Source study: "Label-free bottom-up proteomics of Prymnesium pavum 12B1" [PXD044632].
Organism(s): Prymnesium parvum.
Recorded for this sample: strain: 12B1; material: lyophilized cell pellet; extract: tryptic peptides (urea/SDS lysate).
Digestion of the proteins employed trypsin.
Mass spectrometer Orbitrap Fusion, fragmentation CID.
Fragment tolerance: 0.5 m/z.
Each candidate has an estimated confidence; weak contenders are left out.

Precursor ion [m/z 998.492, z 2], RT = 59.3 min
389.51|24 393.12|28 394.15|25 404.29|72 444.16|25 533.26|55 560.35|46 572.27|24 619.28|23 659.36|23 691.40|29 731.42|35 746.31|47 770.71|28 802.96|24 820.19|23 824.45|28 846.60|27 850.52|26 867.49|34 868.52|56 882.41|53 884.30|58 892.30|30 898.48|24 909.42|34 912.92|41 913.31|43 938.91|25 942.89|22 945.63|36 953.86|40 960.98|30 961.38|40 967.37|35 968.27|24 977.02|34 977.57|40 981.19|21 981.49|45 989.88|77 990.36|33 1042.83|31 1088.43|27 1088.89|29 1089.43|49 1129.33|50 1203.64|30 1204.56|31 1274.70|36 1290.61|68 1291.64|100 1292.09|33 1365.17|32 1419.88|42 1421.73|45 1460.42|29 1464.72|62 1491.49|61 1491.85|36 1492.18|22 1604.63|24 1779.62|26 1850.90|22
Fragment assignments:
y4 404.29
y5 533.26
y7 731.42
y8 846.60
y10 1088.89
y11 1203.64
y12 1290.61
y13 1419.88
y14++ 746.31
y16++ 884.30
y17++ 912.92
b4 393.12
p-H2O++ 989.88
Top hit: TAGYIAESDNKDVVESVAK (99%)
Calculated mass: 1994.9797 Da; Protein's organism: Prymnesium parvum